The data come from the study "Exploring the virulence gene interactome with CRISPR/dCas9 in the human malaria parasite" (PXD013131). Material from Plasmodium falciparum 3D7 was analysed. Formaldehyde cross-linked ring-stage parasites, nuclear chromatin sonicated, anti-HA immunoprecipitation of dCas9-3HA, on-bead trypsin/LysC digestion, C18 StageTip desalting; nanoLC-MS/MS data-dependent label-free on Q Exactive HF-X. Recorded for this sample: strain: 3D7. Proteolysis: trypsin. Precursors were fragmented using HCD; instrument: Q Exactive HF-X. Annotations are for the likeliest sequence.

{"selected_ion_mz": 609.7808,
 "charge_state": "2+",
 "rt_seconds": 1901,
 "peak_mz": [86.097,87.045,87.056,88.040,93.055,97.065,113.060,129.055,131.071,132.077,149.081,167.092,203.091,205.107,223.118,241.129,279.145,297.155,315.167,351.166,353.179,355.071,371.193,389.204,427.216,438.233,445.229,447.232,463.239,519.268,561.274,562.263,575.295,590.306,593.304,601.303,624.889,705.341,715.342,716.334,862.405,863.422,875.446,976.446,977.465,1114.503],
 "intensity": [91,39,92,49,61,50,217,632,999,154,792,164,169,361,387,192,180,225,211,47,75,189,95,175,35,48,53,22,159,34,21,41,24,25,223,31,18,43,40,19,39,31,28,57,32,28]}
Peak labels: 438.233 y3, 601.303 y4, 715.342 y5, 862.405 y6, 976.446 y7, 87.056 a1
Rank 1: NQNFNYYQK, probability 90%
Mods: none; Monoisotopic mass: 1217.5465 Da; Share of listed intensity explained: 5%; Protein: RNA-binding protein musashi, putative (PF3D7_0916700, Q8I2Y5); Organism: Plasmodium falciparum; Measured neutral mass: 1217.547 Da; Order taken from the database: N1-Q2, Y7-K9